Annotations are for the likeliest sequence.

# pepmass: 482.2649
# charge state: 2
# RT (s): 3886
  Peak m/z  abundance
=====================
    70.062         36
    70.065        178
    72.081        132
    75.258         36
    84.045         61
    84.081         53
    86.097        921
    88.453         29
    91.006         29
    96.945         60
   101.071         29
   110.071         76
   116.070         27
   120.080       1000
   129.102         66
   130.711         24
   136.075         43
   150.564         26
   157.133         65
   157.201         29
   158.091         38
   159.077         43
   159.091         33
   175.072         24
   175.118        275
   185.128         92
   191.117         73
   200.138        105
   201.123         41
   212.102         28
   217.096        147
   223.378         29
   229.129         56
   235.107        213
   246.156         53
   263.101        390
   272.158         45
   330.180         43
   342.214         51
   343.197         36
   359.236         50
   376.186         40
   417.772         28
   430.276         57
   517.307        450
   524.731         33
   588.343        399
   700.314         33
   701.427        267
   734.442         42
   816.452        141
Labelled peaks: y1 +R at 175.118; y2 +A at 246.156; y3 +L at 359.236; y4 +A at 430.276; y5 +S at 517.307; y6 +A at 588.343; y7 +L at 701.427; y8 +D at 816.452; b2 +FD at 263.101; b3 +L at 376.186; y1-NH3 at 158.091; y2-NH3 at 229.129; y3-NH3 at 342.214; a2 at 235.107; int LA-CO at 157.133; int AS at 159.077; int LA at 185.128; int LAS at 272.158; int LASA at 343.197; imm(L/I) at 86.097; imm(F) at 120.080
Assignment: FDLASALAR (prob. 99%)
Mods: none
Elemental formula: C43H70N12O13
Calculated mass: 962.5185 Da
Error: -3.4 ppm
Bond coverage: 8 of 8
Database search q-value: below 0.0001
Protein: Glycogen operon protein GlgX-like protein (glgX, A0A0K2GH55)
Location: 353-361
Observed mass: 962.515 Da
Residues whose order the peaks leave open: none

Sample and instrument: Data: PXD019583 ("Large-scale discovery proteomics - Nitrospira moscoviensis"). Biological source: Nitrospira moscoviensis. Conditions of this sample: run type: fraction series; strain: M-1; genome: NZ_CP011801.1; material: cells; medium: NOB mineral salts medium with nitrite; setting: membrane bioreactor, steady state; extract: soluble protein fraction, high pH reversed-phase fractionated; fraction: high pH fraction 8. Proteins were proteolysed with trypsin. Analysis was carried out on Q Exactive.